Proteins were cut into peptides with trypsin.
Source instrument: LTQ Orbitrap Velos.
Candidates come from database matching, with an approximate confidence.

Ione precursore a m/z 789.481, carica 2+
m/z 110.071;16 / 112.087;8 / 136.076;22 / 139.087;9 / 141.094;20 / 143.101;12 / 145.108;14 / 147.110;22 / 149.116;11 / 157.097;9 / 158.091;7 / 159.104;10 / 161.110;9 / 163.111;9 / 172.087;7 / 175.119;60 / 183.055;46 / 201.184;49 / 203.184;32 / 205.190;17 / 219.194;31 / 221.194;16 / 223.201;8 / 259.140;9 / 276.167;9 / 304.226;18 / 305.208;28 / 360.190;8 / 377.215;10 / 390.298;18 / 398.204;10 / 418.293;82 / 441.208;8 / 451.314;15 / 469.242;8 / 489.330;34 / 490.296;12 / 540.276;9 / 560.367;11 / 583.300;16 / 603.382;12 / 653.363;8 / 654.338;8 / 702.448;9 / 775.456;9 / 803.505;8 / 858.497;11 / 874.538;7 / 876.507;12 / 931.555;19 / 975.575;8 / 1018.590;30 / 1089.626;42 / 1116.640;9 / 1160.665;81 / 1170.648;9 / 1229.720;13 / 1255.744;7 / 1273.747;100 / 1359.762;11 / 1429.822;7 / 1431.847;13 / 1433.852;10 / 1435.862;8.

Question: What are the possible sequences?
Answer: (itraq8)-LAASGATVILTTR (firm)

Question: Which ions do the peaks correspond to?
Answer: 175.119 [y1], 276.167 [y2], 377.215 [y3], 490.296 [y4], 603.382 [y5], 702.448 [y6], 803.505 [y7], 874.538 [y8], 931.555 [y9], 1018.590 [y10], 1089.626 [y11], 1160.665 [y12], 418.293 [b1], 489.330 [b2], 560.367 [b3], 775.456 [b6], 876.507 [b7], 975.575 [b8], 158.091 [y1-NH3], 259.140 [y2-NH3], 360.190 [y3-NH3], 858.497 [b7-H2O], 390.298 [a1], 112.087 [immonium R-NH3]

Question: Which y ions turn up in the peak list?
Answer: y1, y2, y3, y4, y5, y6, y7, y8, y9, y10, y11 and y12.

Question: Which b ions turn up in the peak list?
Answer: b1, b2, b3, b6, b7 and b8.

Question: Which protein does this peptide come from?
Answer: Uncharacterized protein (PTTT1_LOCUS44806, A0A8J9TWB4), residues 22 to 34.

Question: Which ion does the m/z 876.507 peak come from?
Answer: m/z 876.507 represents b7, namely the first 7 residues (LAASGAT), charge 1+.